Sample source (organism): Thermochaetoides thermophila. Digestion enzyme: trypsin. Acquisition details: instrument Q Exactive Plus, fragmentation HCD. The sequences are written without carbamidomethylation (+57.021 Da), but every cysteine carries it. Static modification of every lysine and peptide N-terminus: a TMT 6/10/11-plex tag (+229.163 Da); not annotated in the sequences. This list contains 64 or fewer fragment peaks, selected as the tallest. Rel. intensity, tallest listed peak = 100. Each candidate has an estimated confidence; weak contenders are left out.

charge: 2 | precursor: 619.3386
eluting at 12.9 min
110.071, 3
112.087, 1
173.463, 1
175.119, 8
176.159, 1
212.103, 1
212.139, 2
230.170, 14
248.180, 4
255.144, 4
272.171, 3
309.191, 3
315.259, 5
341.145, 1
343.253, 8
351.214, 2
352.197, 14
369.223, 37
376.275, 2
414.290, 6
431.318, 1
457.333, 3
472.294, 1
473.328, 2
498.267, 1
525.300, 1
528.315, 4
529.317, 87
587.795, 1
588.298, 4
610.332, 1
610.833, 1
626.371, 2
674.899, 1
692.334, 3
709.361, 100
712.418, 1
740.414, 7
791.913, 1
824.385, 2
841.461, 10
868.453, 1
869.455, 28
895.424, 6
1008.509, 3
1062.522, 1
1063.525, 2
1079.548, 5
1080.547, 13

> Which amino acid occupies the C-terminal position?
Arginine (R)

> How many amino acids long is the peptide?
It contains 9 residues.

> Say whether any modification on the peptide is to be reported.
Modifications to report: none.

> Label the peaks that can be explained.
175.119 is y1 +R, 272.171 is y2 +P, 369.223 is y3 +P, 498.267 is y4 +E, 709.361 is y6 +PN, 824.385 is y7 +D, 895.424 is y8 +A, 343.253 is b1 +L, 414.290 is b2 +A, 529.317 is b3 +D, 626.371 is b4 +P, 740.414 is b5 +N, 869.455 is b6 +E, 255.144 is y2-17, 351.214 is y3-18, 352.197 is y3-17, 692.334 is y6-17, 315.259 is a1, 712.418 is a5, 841.461 is a6, 610.332 is parent-18^2, 212.103 is PN internal, 341.145 is PNE internal, 112.087 is Imm-R-17, 230.170 is tag ion, 610.833 is parent-18^2+i

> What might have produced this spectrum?
LADPNEPPR
Confidence: 99%
Also possible: -